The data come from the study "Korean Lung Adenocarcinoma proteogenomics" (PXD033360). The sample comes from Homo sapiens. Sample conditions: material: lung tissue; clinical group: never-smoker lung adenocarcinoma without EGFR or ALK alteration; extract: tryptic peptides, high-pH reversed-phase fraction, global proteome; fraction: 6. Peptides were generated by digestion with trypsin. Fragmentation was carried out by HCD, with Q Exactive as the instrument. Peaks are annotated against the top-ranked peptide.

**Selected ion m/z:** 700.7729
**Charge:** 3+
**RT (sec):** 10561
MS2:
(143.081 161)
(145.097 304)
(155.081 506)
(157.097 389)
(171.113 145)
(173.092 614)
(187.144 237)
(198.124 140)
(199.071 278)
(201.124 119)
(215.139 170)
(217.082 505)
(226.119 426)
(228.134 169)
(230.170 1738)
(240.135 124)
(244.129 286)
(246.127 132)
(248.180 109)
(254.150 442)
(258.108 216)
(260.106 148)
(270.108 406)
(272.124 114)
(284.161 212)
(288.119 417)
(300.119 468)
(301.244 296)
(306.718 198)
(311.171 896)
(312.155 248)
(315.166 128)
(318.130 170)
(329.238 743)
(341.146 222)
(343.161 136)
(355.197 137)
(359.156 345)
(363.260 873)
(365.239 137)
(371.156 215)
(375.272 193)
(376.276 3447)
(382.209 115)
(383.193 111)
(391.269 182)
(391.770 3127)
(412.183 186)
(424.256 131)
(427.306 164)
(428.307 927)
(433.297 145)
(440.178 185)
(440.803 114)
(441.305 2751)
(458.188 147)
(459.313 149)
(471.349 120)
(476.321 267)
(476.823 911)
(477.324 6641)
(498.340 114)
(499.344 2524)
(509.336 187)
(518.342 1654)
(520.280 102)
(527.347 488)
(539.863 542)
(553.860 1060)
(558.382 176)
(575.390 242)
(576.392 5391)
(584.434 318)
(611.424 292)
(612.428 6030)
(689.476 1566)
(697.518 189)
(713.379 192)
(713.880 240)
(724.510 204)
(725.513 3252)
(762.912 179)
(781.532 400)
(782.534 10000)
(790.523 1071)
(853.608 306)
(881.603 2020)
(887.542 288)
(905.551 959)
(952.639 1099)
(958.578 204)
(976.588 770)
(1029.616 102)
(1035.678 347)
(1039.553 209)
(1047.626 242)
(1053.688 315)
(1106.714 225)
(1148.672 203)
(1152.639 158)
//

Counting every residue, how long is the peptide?
17 residues long.

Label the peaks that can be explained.
143.081	int(AA)
145.097	int(AT-28)
155.081	int(AT-18)
157.097	int(GV)
171.113	int(VA)
173.092	int(AT)
187.144	int(TL-28)
199.071	int(DT-18)
201.124	int(VT)
215.139	int(TL)
217.082	int(DT)
226.119	int(ATA-18)
228.134	int(GVA)
230.170	intact tag
244.129	int(ATA)
258.108	int(AAD)
270.108	int(ADT-18)
288.119	int(ADT)
301.244	a1
315.166	int(ATAA)
329.238	b1
359.156	int(TAAD)
376.276	y1
428.307	b2
459.313	y2-18
471.349	a3
477.324	y2
499.344	b3
558.382	y3-18
576.392	y3
584.434	a4
612.428	b4
689.476	y4
697.518	a5
725.513	b5
782.534	b6
790.523	y5
853.608	a7
881.603	b7
887.542	y6-18
905.551	y6
952.639	b8
958.578	y7-18
976.588	y7
1029.616	y8-18
1035.678	b9-18
1047.626	y8
1053.688	b9
1106.714	b10-18
1148.672	y9

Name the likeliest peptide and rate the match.
1) (tmt)-VVALIGVATAADTLVTK(tmt)	0.99

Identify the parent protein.
Palmitoyl-protein thioesterase ABHD10, mitochondrial (ABHD10, Q9NUJ1), residues 169 to 185.